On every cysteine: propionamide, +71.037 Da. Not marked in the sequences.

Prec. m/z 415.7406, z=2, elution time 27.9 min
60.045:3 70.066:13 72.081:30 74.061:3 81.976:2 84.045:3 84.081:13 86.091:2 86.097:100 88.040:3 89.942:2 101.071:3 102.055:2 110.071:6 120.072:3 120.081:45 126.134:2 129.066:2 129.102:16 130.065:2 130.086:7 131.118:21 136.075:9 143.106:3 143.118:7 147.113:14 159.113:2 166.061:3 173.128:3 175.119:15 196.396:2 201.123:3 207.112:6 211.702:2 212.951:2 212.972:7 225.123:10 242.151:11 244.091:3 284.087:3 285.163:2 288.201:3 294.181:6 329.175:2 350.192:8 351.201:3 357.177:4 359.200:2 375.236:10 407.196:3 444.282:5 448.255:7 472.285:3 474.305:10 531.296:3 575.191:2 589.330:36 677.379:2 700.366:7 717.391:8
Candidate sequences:
* LQDVSLR, probability 99%
Formula: C35H63N11O12; Monoisotopic mass: 829.4658 Da; Precursor mass error: +1.1 ppm; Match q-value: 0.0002; Organism: Bos taurus; Residues whose order the peaks leave open: none
Fragment assignments: S immonium 60.045, V immonium 72.081, Q-NH3 immonium 84.045, L/I immonium 86.097, D immonium 88.040, Q immonium 101.071, int. SL-CO 173.128, y1 175.119, int. SL 201.123, b2-NH3 225.123, b2 242.151, y2 288.201, y6-H2O^2 350.192, b3 357.177, y6^2 359.200, y3 375.236, y4 474.305, y5 589.330, y6-NH3 700.366, y6 717.391

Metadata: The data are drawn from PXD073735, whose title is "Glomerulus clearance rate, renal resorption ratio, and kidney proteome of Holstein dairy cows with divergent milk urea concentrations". Source species: Bos taurus. Sample conditions: strain: German Holstein; material: kidney cortex and medulla; medium: total mixed ration, 15% crude protein. Protein cleavage by trypsin. The spectra were recorded on Q Exactive HF.